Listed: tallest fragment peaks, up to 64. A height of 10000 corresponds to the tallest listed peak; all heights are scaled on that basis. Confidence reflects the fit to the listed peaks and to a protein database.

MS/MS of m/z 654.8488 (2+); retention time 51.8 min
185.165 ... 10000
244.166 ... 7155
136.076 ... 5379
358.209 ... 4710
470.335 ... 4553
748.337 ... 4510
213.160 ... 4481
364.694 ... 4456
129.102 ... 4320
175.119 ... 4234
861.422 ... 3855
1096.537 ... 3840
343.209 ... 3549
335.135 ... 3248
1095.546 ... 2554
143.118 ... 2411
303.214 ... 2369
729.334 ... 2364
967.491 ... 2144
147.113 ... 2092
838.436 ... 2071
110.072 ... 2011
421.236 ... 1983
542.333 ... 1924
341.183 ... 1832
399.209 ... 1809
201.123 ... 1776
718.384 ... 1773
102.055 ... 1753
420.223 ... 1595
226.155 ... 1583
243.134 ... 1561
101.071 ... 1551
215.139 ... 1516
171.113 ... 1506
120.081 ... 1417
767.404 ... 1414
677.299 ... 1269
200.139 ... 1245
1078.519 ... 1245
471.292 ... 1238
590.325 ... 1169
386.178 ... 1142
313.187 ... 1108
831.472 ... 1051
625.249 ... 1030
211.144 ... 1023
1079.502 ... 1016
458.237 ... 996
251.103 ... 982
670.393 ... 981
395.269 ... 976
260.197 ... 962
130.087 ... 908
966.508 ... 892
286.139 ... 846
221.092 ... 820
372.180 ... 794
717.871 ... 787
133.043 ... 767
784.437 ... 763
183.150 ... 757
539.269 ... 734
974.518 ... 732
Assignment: VLEEAN[Ammonia-loss]QAINPK
Match confidence: 65%
Competing matches: VLEEANQ[Ammonia-loss]AINPK, 5%
The peaks do not settle the modification site.
Precursor neutral mass: 1307.683 Da
Labelled peaks (first sequence): y1 = 147.11, y2 = 244.17, y3 = 358.21, y4 = 471.29, y5 = 542.33, y6 = 670.39, y7 = 767.40, y8 = 838.44, y9 = 967.49, y10 = 1096.54, b2 = 213.16, y1-H2O = 129.10, y1-NH3 = 130.09, y2-H2O = 226.16, y3-NH3 = 341.18, y10-H2O = 1078.52, y10-NH3 = 1079.50, a2 = 185.17, int QAI = 313.19, imm(Q) = 101.07, imm(E) = 102.06

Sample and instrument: organism=Homo sapiens. The protease here was trypsin. Instrument and fragmentation method: Q Exactive HF, HCD.